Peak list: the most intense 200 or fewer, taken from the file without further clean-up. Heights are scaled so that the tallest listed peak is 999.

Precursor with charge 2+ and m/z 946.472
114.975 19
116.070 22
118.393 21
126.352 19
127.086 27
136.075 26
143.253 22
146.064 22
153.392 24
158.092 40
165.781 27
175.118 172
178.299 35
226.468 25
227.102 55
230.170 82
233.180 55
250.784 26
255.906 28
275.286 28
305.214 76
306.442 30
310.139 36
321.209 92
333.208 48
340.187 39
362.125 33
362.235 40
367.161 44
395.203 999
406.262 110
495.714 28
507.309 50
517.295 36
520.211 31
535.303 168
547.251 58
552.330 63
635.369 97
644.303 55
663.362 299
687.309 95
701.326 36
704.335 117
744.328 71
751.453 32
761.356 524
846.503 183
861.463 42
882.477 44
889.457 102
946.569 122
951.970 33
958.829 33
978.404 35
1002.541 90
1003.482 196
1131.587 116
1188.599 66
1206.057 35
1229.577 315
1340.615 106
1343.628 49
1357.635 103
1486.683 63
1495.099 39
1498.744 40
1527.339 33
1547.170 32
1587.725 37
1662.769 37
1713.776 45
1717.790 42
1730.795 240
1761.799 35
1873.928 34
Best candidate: [TMTpro]-TEQPELEGPPDGYR (confidence 99%)
Theoretical neutral mass: 1890.9284 Da; Matched intensity: 66%; Backbone bonds with an ion: 9 of 13; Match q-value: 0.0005; Measured neutral mass: 1890.929 Da; Peptide ends: one end was not made by the enzyme; Order not shown by the fragments: P4-E5, P9-D11, G12-Y13
Peak assignments:
y1: 175.118
y3: 395.203
y6: 704.335
y7: 761.356
y9: 1003.482
y11: 1229.577
y12: 1357.635
y13: 1486.683
b1: 406.262
b2: 535.303
b3: 663.362
b5: 889.457
b6: 1002.541
b7: 1131.587
b8: 1188.599
y1-NH3: 158.092
y6-NH3: 687.309
y7-NH3: 744.328
y12-NH3: 1340.615
b2-H2O: 517.295
a2: 507.309
a3: 635.369
a5: 861.463
internal-PE: 227.102
internal-PPD: 310.139
internal-PEL: 340.187
internal-GPPD: 367.161
imm. Y: 136.075
intact tag: 305.214

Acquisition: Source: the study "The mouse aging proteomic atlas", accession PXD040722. The sample was taken from Mus musculus. Experimental condition: strain: C57BL/6J; genotype: wild type; mixed in run: ages 6, 15, 24 and 30 months. Protein digestion was performed with trypsin. Analysis was carried out on Orbitrap Fusion Lumos.